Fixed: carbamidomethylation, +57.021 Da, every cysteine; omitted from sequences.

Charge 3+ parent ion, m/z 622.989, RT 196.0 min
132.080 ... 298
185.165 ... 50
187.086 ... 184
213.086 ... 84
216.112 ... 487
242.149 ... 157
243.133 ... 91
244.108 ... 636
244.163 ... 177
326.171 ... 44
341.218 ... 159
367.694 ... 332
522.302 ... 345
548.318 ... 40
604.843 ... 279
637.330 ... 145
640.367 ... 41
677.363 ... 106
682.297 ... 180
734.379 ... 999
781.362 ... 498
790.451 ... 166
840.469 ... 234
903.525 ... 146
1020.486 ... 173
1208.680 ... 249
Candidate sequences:
- NDMAHLVPAALPDSIFR: 90%
Modified residues: none
Molecular formula: C83H131N23O24S
Matched intensity: 44%
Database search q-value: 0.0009
Precursor neutral mass: 1865.945 Da
Fragment assignments:
m/z 734.379: y6
m/z 781.362: b7
m/z 522.302: y4
m/z 367.694: y6 2+
m/z 682.297: b6
m/z 1020.486: b10
m/z 637.330: y5
m/z 213.086: internal PD
m/z 326.171: internal LPD
Probably mixed in: VLQLLELPYR/2 at m/z 622.37, with b3 341.218, y4 548.318, y5 677.363, y7 903.525

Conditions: Source species: Pseudomonas putida KT2440. Sample details: strain: PaW85 (KT2440 isogenic); material: whole cells; genotype: wild type; medium: M9 glucose + casamino acids; time: mid-log phase. The proteins underwent trypsin digestion. MS/MS acquired on LTQ Orbitrap XL.